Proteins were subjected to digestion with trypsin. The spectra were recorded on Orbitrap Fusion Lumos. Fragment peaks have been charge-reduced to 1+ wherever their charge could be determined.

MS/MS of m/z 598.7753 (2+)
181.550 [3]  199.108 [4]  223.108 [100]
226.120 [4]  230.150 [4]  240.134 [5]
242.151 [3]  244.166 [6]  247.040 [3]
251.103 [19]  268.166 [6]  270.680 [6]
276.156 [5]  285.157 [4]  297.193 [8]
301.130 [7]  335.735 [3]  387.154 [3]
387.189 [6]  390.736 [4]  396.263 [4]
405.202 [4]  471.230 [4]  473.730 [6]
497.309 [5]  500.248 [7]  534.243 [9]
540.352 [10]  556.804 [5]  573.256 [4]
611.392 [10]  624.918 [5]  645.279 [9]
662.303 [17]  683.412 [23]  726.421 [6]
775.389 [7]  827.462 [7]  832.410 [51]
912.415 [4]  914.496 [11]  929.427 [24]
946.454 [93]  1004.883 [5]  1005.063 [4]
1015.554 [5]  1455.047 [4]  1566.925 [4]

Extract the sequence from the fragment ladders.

From precursor m/z 598.7753 and charge 2+, the neutral mass comes to 1195.536 Da.

With water plus a proton (19.018) as the starting point, the y ladder from the C-terminus reads:
y2 276.156: +257.138 = possibly E + K, or R + T
y3 405.202: +129.046 = E
y4 534.243: +129.041 = E
y5 662.303: +128.060 = Q
y6 775.389: +113.086 = L/I
y7 832.410: +57.021 = G
y8 946.454: +114.044 = N
What is left from the last y ion to MH+: 250.09 = possibly C + F, or S + Y

From these steps alone: [gap 250.09]NGLQEE[gap 257.138]. I and L are not distinguished.

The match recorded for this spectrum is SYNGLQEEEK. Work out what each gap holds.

250.09 = SY (calculated 250.095)
257.138 = EK (calculated 257.138)
Its calculated mass is 1195.536 Da, and the precursor gives 1195.536.

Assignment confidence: 99%
Peaks accounted for:
223.11 a2
242.15 int. LQ
251.10 b2
276.16 y2
285.16 int. NGL
387.15 int. QEE
387.19 y3-H2O
405.20 y3
473.73 y8^2
534.24 y4
645.28 y5-NH3
662.30 y5
775.39 y6
832.41 y7
929.43 y8-NH3
946.45 y8